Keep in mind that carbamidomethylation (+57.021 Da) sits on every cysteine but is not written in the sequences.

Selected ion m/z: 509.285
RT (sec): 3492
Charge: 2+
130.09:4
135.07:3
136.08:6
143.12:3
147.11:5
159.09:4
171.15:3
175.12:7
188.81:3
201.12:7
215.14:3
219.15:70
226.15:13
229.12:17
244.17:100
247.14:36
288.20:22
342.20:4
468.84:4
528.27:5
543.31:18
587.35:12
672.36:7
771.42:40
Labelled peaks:
  147.11 y1
  244.17 y2
  543.31 y5
  672.36 y6
  771.42 y7
  247.14 b2
  130.09 y1-NH3
  226.15 y2-H2O
  219.15 a2
  201.12 internal VE-CO
  229.12 internal VE
  342.20 internal VEL
Sequence: FVVELADPK
Confidence in the match: very high
Modifications: none; Matched intensity: 81%; Bonds covered: 5 of 8; Source protein: Myosin-binding protein C, slow-type (Mybpc1, A0A571BEN1); Location: 259-267; Organism: Mus musculus; Measured neutral mass: 1016.555 Da; Stretches of unproven order: F1-V2, L5-D7

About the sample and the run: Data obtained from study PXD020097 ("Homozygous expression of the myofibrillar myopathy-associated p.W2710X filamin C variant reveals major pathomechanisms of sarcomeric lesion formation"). Sample from Mus musculus. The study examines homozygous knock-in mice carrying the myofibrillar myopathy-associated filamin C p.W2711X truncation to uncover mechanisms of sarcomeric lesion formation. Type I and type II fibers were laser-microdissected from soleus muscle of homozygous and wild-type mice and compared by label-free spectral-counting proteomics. Experimental condition: material: soleus muscle fiber sarcoplasm, laser-microdissected; extract: tryptic digest. Protein cleavage by trypsin. Instrument of acquisition: Q Exactive.